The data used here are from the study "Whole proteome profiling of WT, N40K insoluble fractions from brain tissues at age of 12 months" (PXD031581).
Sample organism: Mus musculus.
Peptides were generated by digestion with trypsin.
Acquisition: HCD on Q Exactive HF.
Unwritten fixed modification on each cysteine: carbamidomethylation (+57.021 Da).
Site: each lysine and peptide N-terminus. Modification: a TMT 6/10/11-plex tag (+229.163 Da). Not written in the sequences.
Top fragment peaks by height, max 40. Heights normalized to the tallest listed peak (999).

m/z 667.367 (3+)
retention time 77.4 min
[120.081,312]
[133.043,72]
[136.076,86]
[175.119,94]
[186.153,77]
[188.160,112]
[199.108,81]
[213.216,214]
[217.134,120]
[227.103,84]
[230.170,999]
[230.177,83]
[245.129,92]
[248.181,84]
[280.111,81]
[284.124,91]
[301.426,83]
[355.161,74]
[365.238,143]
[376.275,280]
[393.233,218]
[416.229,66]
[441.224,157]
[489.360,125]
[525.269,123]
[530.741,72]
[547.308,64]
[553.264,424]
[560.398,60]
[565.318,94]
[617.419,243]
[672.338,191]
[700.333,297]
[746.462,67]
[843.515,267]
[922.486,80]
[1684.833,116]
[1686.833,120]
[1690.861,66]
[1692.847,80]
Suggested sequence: YCFPFGRPEGALK (confidence 0.99)
PTMs: only the fixed ones | Elemental formula: C88[13C]8H144N20[15N]2O22S | Calculated mass: 1999.0755 Da | Neutral mass: 1999.079 Da | Order not shown by the fragments: P4-R7
Fragment annotation: imm(F) 120.081 | imm(C(cam)) 133.043 | imm(Y) 136.076 | internal PE-CO 199.108 | internal FP-CO 217.134 | internal PE 227.103 | cleaved tag 230.170 | internal FP 245.129 | internal PEG 284.124 | internal PEGA 355.161 | a1 365.238 | y1 376.275 | b1 393.233 | y2 489.360 | a2 525.269 | b2 553.264 | y3 560.398 | y4 617.419 | a3 672.338 | b3 700.333 | y5 746.462 | y6 843.515